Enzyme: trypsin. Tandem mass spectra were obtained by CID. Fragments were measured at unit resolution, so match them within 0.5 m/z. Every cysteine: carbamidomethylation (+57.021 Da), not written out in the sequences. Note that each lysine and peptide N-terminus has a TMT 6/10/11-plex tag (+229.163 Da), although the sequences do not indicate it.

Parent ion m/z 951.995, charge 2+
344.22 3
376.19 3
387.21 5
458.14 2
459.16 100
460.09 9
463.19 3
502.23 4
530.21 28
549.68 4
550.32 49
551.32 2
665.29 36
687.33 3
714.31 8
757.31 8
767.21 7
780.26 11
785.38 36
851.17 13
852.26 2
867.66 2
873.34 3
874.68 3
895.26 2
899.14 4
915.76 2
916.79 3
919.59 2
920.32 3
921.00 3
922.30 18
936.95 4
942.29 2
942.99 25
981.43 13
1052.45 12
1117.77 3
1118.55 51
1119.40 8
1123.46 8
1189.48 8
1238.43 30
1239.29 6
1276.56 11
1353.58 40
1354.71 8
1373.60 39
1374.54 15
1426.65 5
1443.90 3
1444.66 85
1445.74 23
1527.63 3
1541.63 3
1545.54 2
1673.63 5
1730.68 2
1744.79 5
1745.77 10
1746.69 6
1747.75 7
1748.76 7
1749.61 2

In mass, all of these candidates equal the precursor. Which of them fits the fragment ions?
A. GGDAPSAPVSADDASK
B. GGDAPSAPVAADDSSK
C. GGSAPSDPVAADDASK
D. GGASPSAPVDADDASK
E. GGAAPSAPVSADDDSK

The answer is B, GGDAPSAPVAADDSSK. b and y ions matched in the spectrum: 17 for A, 24 for B, 7 for C, 7 for D and 5 for E.

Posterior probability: 0.99
Peaks accounted for: 344.22 (b(2)), 376.19 (y(1)), 459.16 (b(3)), 460.09 (b(3) iso1), 463.19 (y(2)), 502.23 (a(4)), 530.21 (b(4)), 550.32 (y(3)), 551.32 (y(3) iso1), 665.29 (y(4)), 687.33 (y(12)^2), 714.31 (b(6)), 757.31 (a(7)), 767.21 (b(7)-H2O), 780.26 (y(5)), 785.38 (b(7)), 851.17 (y(6)), 852.26 (y(6) iso1), 922.30 (y(7)), 942.99 (parent-H2O^2), 981.43 (b(9)), 1052.45 (b(10)), 1118.55 (y(9)), 1119.40 (y(9) iso1), 1123.46 (b(11)), 1189.48 (y(10)), 1238.43 (b(12)), 1239.29 (b(12) iso1), 1276.56 (y(11)), 1353.58 (b(13)), 1354.71 (b(13) iso1), 1373.60 (y(12)), 1374.54 (y(12) iso1), 1426.65 (y(13)-H2O), 1444.66 (y(13)), 1445.74 (y(13) iso1), 1527.63 (b(15)), 1541.63 (y(14)-H2O)